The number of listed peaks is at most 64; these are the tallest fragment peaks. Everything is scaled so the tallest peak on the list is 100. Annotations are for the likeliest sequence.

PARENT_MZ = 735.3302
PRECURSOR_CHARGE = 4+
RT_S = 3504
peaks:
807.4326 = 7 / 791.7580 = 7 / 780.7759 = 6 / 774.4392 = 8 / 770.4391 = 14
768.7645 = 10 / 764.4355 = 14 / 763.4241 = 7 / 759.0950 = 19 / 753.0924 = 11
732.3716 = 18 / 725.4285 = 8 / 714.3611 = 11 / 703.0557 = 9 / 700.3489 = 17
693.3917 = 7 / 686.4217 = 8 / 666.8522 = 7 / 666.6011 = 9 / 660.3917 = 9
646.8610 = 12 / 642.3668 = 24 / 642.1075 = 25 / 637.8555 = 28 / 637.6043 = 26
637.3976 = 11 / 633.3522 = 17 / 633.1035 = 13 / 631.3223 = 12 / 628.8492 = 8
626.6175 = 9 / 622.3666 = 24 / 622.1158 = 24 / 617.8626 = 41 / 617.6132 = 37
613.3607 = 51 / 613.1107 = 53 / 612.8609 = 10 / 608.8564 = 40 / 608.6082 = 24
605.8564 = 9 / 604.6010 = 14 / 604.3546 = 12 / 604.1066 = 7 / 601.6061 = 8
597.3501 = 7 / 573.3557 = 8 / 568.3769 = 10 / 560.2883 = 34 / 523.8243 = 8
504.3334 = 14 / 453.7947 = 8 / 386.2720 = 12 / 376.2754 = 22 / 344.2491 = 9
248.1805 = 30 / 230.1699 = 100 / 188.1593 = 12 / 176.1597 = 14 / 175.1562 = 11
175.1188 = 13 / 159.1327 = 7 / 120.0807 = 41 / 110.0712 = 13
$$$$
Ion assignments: -
Putative IDs: no peptide assigned

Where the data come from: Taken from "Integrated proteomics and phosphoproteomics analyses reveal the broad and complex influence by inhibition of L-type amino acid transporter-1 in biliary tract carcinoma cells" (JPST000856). The biological source of the sample is Homo sapiens. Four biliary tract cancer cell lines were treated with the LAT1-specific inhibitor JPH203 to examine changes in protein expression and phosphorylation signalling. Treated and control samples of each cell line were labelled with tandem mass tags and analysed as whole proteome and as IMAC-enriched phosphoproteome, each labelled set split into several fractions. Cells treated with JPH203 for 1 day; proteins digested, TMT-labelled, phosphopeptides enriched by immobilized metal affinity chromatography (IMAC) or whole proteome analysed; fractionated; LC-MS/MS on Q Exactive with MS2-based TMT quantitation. Recorded for this sample: strain: KKU-213; material: biliary tract cancer cells; extract: IMAC phosphopeptide enrichment. Proteins were digested with trypsin. The instrument was Q Exactive.